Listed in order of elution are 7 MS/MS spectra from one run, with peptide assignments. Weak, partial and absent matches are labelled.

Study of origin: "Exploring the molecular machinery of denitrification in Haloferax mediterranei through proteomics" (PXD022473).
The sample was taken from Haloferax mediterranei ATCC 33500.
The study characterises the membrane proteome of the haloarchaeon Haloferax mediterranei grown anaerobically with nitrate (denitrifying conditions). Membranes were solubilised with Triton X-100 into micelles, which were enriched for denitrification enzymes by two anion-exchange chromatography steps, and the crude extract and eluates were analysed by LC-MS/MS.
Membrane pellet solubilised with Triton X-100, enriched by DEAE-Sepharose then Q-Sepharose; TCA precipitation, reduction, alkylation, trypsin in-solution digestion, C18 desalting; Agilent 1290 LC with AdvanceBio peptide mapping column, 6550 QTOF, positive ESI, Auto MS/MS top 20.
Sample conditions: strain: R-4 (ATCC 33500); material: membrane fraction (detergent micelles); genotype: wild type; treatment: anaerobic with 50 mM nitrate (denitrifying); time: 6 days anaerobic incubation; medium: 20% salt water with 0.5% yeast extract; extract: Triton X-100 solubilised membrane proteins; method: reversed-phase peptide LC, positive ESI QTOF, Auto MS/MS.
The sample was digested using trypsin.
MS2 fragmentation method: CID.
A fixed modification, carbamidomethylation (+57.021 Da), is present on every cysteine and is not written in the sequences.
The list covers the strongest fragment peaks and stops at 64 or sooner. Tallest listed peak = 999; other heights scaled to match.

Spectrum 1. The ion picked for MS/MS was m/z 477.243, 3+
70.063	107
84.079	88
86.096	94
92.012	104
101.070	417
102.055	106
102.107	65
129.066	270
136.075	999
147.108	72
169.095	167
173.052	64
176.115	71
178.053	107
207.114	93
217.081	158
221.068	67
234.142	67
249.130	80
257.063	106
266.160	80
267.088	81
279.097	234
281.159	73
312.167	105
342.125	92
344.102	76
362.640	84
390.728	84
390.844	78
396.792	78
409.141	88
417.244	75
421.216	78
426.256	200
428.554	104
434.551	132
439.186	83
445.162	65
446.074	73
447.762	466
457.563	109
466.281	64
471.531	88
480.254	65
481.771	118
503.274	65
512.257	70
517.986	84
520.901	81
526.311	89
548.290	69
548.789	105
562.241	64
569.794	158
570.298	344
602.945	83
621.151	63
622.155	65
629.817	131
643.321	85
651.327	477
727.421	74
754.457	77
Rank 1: GAYDEPASIAHKK(carb)
Probability: 0.25
Observed mass: 1428.707 Da
Marked peaks:
70.063	107	Imm-P
84.079	88	n/a
86.096	94	Imm-L/I
92.012	104	n/a
101.070	417	a2
102.055	106	Imm-E
102.107	65	n/a
129.066	270	b2
136.075	999	Imm-Y
147.108	72	n/a
169.095	167	n/a
173.052	64	n/a
176.115	71	n/a
178.053	107	n/a
207.114	93	n/a
217.081	158	n/a
221.068	67	n/a
234.142	67	n/a
249.130	80	n/a
257.063	106	n/a
266.160	80	n/a
267.088	81	n/a
279.097	234	n/a
281.159	73	n/a
312.167	105	n/a
342.125	92	n/a
344.102	76	n/a
362.640	84	n/a
390.728	84	n/a
390.844	78	n/a
396.792	78	n/a
409.141	88	n/a
417.244	75	n/a
421.216	78	n/a
426.256	200	n/a
428.554	104	n/a
434.551	132	n/a
439.186	83	n/a
445.162	65	n/a
446.074	73	n/a
447.762	466	y8^2
457.563	109	n/a
466.281	64	n/a
471.531	88	n/a
480.254	65	n/a
481.771	118	n/a
503.274	65	y9-H2O^2
512.257	70	n/a
517.986	84	n/a
520.901	81	n/a
526.311	89	y4
548.290	69	n/a
548.789	105	n/a
562.241	64	n/a
569.794	158	y10^2
570.298	344	n/a
602.945	83	n/a
621.151	63	n/a
622.155	65	n/a
629.817	131	n/a
643.321	85	n/a
651.327	477	y11^2
727.421	74	n/a
754.457	77	n/a

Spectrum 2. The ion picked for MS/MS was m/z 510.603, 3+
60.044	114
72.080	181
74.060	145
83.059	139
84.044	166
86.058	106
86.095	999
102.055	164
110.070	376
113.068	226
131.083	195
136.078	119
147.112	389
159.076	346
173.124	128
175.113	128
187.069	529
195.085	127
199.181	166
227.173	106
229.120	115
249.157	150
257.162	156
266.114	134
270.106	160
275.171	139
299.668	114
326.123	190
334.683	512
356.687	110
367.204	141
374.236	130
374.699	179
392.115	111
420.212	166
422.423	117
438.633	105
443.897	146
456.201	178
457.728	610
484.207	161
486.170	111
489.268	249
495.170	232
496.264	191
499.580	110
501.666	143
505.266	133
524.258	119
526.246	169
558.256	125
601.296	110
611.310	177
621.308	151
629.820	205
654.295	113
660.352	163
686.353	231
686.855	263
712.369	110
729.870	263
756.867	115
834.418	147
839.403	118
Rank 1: ASLGHMVSSK(carb)DVQK
Probability: 0.85
PTMs: carbamylation on K10
Elemental formula: C63H108N20O22S
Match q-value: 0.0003
Observed mass: 1528.787 Da
Marked peaks:
60.044	114	Imm-S
72.080	181	Imm-V
74.060	145	y1^2
83.059	139	n/a
84.044	166	Imm-Q-NH3
86.058	106	n/a
86.095	999	Imm-L/I
102.055	164	n/a
110.070	376	Imm-H
113.068	226	n/a
131.083	195	a2
136.078	119	n/a
147.112	389	y1
159.076	346	b2
173.124	128	n/a
175.113	128	n/a
187.069	529	n/a
195.085	127	n/a
199.181	166	n/a
227.173	106	n/a
229.120	115	n/a
249.157	150	n/a
257.162	156	y2-H2O
266.114	134	n/a
270.106	160	n/a
275.171	139	y2
299.668	114	n/a
326.123	190	n/a
334.683	512	n/a
356.687	110	n/a
367.204	141	n/a
374.236	130	y3
374.699	179	n/a
392.115	111	n/a
420.212	166	y11^3
422.423	117	n/a
438.633	105	n/a
443.897	146	n/a
456.201	178	n/a
457.728	610	n/a
484.207	161	n/a
486.170	111	n/a
489.268	249	y4
495.170	232	n/a
496.264	191	n/a
499.580	110	n/a
501.666	143	n/a
505.266	133	n/a
524.258	119	y9-NH3^2
526.246	169	n/a
558.256	125	n/a
601.296	110	y10^2
611.310	177	n/a
621.308	151	y11-NH3^2
629.820	205	y11^2
654.295	113	n/a
660.352	163	n/a
686.353	231	y12^2
686.855	263	y12^2 M+1
712.369	110	n/a
729.870	263	y13^2
756.867	115	n/a
834.418	147	y7
839.403	118	n/a

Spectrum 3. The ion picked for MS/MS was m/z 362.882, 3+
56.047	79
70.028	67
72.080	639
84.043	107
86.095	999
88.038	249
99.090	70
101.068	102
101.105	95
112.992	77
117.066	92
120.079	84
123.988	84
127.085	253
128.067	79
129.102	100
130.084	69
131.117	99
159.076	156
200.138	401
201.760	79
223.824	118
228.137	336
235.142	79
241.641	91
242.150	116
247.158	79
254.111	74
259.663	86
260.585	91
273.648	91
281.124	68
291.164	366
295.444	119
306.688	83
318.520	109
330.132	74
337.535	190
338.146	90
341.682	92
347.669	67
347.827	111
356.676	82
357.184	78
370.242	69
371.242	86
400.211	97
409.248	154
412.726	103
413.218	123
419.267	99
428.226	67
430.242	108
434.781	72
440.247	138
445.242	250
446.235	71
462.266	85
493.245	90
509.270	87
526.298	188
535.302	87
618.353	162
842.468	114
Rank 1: NIIQGVK(carb)GSK
Probability: 0.90
PTMs: carbamylation on K7
Elemental formula: C46H83N15O15
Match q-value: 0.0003
Observed mass: 1085.624 Da
Marked peaks:
56.047	79	n/a
70.028	67	n/a
72.080	639	Imm-V
84.043	107	Imm-Q-NH3
86.095	999	Imm-L/I
88.038	249	n/a
99.090	70	n/a
101.068	102	n/a
101.105	95	n/a
112.992	77	n/a
117.066	92	n/a
120.079	84	n/a
123.988	84	n/a
127.085	253	n/a
128.067	79	n/a
129.102	100	y1-H2O
130.084	69	y1-NH3
131.117	99	n/a
159.076	156	n/a
200.138	401	a2
201.760	79	n/a
223.824	118	n/a
228.137	336	b2
235.142	79	n/a
241.641	91	n/a
242.150	116	IQ internal
247.158	79	n/a
254.111	74	n/a
259.663	86	n/a
260.585	91	n/a
273.648	91	n/a
281.124	68	n/a
291.164	366	y3
295.444	119	n/a
306.688	83	n/a
318.520	109	n/a
330.132	74	n/a
337.535	190	n/a
338.146	90	n/a
341.682	92	n/a
347.669	67	n/a
347.827	111	n/a
356.676	82	n/a
357.184	78	n/a
370.242	69	n/a
371.242	86	n/a
400.211	97	n/a
409.248	154	n/a
412.726	103	n/a
413.218	123	n/a
419.267	99	n/a
428.226	67	n/a
430.242	108	n/a
434.781	72	n/a
440.247	138	n/a
445.242	250	y4-NH3
446.235	71	n/a
462.266	85	y4
493.245	90	n/a
509.270	87	b5-NH3
526.298	188	b5
535.302	87	n/a
618.353	162	y6
842.468	114	y8-NH3

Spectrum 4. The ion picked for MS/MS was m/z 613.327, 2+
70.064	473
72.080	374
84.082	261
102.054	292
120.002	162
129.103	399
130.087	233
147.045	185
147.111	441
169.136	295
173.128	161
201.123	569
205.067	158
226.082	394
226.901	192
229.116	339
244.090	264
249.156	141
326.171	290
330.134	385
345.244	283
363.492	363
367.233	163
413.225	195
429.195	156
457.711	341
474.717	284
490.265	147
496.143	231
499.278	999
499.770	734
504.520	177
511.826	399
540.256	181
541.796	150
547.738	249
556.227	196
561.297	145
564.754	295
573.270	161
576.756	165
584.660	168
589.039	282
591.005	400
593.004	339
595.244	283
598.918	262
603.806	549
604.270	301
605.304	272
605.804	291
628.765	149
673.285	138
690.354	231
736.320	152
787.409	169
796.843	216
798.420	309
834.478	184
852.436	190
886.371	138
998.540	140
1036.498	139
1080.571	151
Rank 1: VEPLPHADVVK and a sodium ion in place of a proton (+21.982 Da), position not fixed by the fragments
Probability: 0.90
Observed mass: 1224.639 Da
Marked peaks:
70.064	473	Imm-P
72.080	374	Imm-V
84.082	261	n/a
102.054	292	Imm-E
120.002	162	n/a
129.103	399	y1-H2O
130.087	233	y1-NH3
147.045	185	n/a
147.111	441	y1
169.136	295	n/a
173.128	161	n/a
201.123	569	a2
205.067	158	n/a
226.082	394	n/a
226.901	192	n/a
229.116	339	b2
244.090	264	n/a
249.156	141	n/a
326.171	290	b3
330.134	385	n/a
345.244	283	y3
363.492	363	n/a
367.233	163	n/a
413.225	195	n/a
429.195	156	n/a
457.711	341	n/a
474.717	284	n/a
490.265	147	y9-H2O^2
496.143	231	n/a
499.278	999	y9^2
499.770	734	n/a
504.520	177	n/a
511.826	399	n/a
540.256	181	n/a
541.796	150	n/a
547.738	249	n/a
556.227	196	n/a
561.297	145	n/a
564.754	295	n/a
573.270	161	n/a
576.756	165	n/a
584.660	168	n/a
589.039	282	n/a
591.005	400	n/a
593.004	339	n/a
595.244	283	n/a
598.918	262	n/a
603.806	549	n/a
604.270	301	n/a
605.304	272	n/a
605.804	291	n/a
628.765	149	n/a
673.285	138	n/a
690.354	231	y6
736.320	152	n/a
787.409	169	y7
796.843	216	n/a
798.420	309	n/a
834.478	184	n/a
852.436	190	n/a
886.371	138	n/a
998.540	140	n/a
1036.498	139	n/a
1080.571	151	n/a

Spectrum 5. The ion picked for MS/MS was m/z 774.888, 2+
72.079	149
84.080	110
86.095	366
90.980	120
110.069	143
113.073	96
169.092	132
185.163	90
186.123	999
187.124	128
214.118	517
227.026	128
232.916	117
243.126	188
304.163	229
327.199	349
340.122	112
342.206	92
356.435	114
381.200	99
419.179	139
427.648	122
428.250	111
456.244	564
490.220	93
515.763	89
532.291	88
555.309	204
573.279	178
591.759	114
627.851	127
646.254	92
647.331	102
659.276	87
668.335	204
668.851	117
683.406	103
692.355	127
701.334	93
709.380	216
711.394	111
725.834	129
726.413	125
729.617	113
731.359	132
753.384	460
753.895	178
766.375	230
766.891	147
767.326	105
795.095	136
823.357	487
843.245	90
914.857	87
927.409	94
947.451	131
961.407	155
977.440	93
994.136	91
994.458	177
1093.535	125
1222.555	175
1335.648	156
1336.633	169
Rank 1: NVLEVK(carb)GFEADER
Probability: 0.90
PTMs: carbamylation on K6
Elemental formula: C66H105N19O24
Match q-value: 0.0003
Observed mass: 1547.761 Da
Marked peaks:
72.079	149	Imm-V
84.080	110	n/a
86.095	366	Imm-L/I
90.980	120	n/a
110.069	143	n/a
113.073	96	n/a
169.092	132	n/a
185.163	90	n/a
186.123	999	a2
187.124	128	n/a
214.118	517	b2
227.026	128	n/a
232.916	117	n/a
243.126	188	n/a
304.163	229	y2
327.199	349	b3
340.122	112	n/a
342.206	92	n/a
356.435	114	n/a
381.200	99	n/a
419.179	139	n/a
427.648	122	n/a
428.250	111	a4
456.244	564	b4
490.220	93	y4
515.763	89	n/a
532.291	88	n/a
555.309	204	b5
573.279	178	n/a
591.759	114	n/a
627.851	127	n/a
646.254	92	n/a
647.331	102	n/a
659.276	87	n/a
668.335	204	y11^2
668.851	117	n/a
683.406	103	n/a
692.355	127	n/a
701.334	93	n/a
709.380	216	b6-NH3
711.394	111	n/a
725.834	129	n/a
726.413	125	b6
729.617	113	n/a
731.359	132	n/a
753.384	460	n/a
753.895	178	n/a
766.375	230	p-NH3^2
766.891	147	n/a
767.326	105	n/a
795.095	136	n/a
823.357	487	y7
843.245	90	n/a
914.857	87	n/a
927.409	94	n/a
947.451	131	n/a
961.407	155	n/a
977.440	93	y8-NH3
994.136	91	n/a
994.458	177	y8
1093.535	125	y9
1222.555	175	y10
1335.648	156	y11
1336.633	169	n/a

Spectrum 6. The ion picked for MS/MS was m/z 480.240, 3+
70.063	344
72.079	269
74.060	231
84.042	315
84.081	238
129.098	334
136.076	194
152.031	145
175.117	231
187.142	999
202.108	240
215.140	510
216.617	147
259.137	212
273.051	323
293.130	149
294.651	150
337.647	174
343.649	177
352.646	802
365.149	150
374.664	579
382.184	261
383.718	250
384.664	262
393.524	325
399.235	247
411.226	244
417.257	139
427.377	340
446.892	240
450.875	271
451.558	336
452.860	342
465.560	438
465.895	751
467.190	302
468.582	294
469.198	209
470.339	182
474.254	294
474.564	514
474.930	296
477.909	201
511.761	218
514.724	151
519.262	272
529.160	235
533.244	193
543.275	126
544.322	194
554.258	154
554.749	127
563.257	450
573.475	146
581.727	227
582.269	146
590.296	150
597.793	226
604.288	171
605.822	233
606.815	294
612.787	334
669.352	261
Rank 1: TLVPPSDFQQLR, carrying a calcium ion in place of two protons (+37.947 Da) at an undetermined site
Probability: 0.40
Observed mass: 1437.698 Da
Marked peaks:
70.063	344	Imm-P
72.079	269	Imm-V
74.060	231	a1
84.042	315	n/a
84.081	238	n/a
129.098	334	n/a
136.076	194	n/a
152.031	145	n/a
175.117	231	y1
187.142	999	a2
202.108	240	n/a
215.140	510	b2
216.617	147	n/a
259.137	212	n/a
273.051	323	n/a
293.130	149	n/a
294.651	150	n/a
337.647	174	n/a
343.649	177	n/a
352.646	802	n/a
365.149	150	n/a
374.664	579	n/a
382.184	261	n/a
383.718	250	n/a
384.664	262	n/a
393.524	325	n/a
399.235	247	y3-NH3
411.226	244	n/a
417.257	139	n/a
427.377	340	n/a
446.892	240	n/a
450.875	271	n/a
451.558	336	n/a
452.860	342	n/a
465.560	438	n/a
465.895	751	n/a
467.190	302	n/a
468.582	294	n/a
469.198	209	n/a
470.339	182	n/a
474.254	294	n/a
474.564	514	p-NH3^3
474.930	296	n/a
477.909	201	n/a
511.761	218	n/a
514.724	151	y8^2
519.262	272	n/a
529.160	235	n/a
533.244	193	n/a
543.275	126	n/a
544.322	194	y4
554.258	154	y9-H2O^2
554.749	127	y9-NH3^2
563.257	450	y9^2
573.475	146	n/a
581.727	227	n/a
582.269	146	n/a
590.296	150	n/a
597.793	226	n/a
604.288	171	n/a
605.822	233	n/a
606.815	294	n/a
612.787	334	y10^2
669.352	261	n/a

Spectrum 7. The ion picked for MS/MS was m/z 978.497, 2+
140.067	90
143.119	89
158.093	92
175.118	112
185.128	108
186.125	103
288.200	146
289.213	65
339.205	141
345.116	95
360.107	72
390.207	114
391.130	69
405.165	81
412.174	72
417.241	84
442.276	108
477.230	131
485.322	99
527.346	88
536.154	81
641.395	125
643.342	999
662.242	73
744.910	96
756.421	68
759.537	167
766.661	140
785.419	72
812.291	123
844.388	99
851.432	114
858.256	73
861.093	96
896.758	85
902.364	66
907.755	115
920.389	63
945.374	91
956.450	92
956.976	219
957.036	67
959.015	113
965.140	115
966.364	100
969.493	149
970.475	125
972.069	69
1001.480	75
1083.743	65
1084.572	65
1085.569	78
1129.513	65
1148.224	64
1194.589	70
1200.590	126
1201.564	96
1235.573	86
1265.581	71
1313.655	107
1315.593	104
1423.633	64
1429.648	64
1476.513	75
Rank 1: ALATK(carb)IDDEEALPEELR
Probability: 0.65
Observed mass: 1954.979 Da
Marked peaks:
140.067	90	n/a
143.119	89	n/a
158.093	92	y1-NH3
175.118	112	y1
185.128	108	b2
186.125	103	n/a
288.200	146	y2
289.213	65	n/a
339.205	141	b4-H2O
345.116	95	n/a
360.107	72	n/a
390.207	114	n/a
391.130	69	n/a
405.165	81	n/a
412.174	72	n/a
417.241	84	y3
442.276	108	n/a
477.230	131	n/a
485.322	99	n/a
527.346	88	n/a
536.154	81	n/a
641.395	125	b6
643.342	999	y5
662.242	73	n/a
744.910	96	n/a
756.421	68	b7
759.537	167	n/a
766.661	140	n/a
785.419	72	n/a
812.291	123	n/a
844.388	99	n/a
851.432	114	n/a
858.256	73	n/a
861.093	96	n/a
896.758	85	n/a
902.364	66	n/a
907.755	115	n/a
920.389	63	n/a
945.374	91	n/a
956.450	92	n/a
956.976	219	n/a
957.036	67	n/a
959.015	113	n/a
965.140	115	n/a
966.364	100	n/a
969.493	149	p-H2O^2
970.475	125	n/a
972.069	69	n/a
1001.480	75	n/a
1083.743	65	n/a
1084.572	65	n/a
1085.569	78	n/a
1129.513	65	n/a
1148.224	64	n/a
1194.589	70	n/a
1200.590	126	n/a
1201.564	96	n/a
1235.573	86	n/a
1265.581	71	n/a
1313.655	107	b12
1315.593	104	y11
1423.633	64	n/a
1429.648	64	n/a
1476.513	75	n/a